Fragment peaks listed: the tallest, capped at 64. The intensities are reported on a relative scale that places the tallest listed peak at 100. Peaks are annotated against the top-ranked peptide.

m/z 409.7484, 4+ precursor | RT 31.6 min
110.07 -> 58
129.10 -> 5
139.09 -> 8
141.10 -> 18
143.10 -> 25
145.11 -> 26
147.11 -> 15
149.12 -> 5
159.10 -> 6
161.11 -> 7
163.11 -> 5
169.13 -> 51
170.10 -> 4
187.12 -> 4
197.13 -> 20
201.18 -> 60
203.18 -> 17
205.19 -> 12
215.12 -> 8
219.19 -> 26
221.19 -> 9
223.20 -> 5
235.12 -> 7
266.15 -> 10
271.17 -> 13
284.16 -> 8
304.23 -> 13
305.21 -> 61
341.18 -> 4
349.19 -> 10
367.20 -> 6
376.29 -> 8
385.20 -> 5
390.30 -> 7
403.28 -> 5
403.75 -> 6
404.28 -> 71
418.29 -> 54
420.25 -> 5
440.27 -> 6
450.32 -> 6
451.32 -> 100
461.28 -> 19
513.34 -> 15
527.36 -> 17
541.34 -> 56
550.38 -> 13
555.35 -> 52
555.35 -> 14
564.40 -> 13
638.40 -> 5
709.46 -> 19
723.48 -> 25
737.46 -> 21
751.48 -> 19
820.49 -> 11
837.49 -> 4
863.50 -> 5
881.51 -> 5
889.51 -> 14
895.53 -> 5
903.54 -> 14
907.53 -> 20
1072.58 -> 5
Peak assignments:
y1	451.32
y2	564.40
b1	404.28
b2	541.34
b2^2	271.17
b3	638.40
b4	737.46
b7	1072.58
y5-18	881.51
b5-18^2	403.75
b6-18	907.53
a1	376.29
a2	513.34
a4	709.46
int PVS-18	266.15
int PVS	284.16
immonium H	110.07
whole tag	305.21
Peptide call: [iTRAQ8plex]-VHPVSTM[Oxidation]IK[iTRAQ8plex]
Posterior probability: 0.99
Could also be: none found
Formula: C59[13C]14H126N18[15N]2O19S
Calculated mass: 1634.9639 Da
Error: +0.3 ppm
Cleavages seen: 6 of 8
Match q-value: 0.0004
Source protein: L-lactate dehydrogenase A chain (LDHA, P00338)
Protein positions: 270-278
Protein's organism: Homo sapiens
Observed mass: 1634.964 Da
Order taken from the database: S5-M7

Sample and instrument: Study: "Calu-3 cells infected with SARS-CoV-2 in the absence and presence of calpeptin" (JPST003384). The material is from Homo sapiens. Sample conditions: strain: Calu-3; material: cells. Digested with trypsin. For these measurements the instrument was TripleTOF 5600.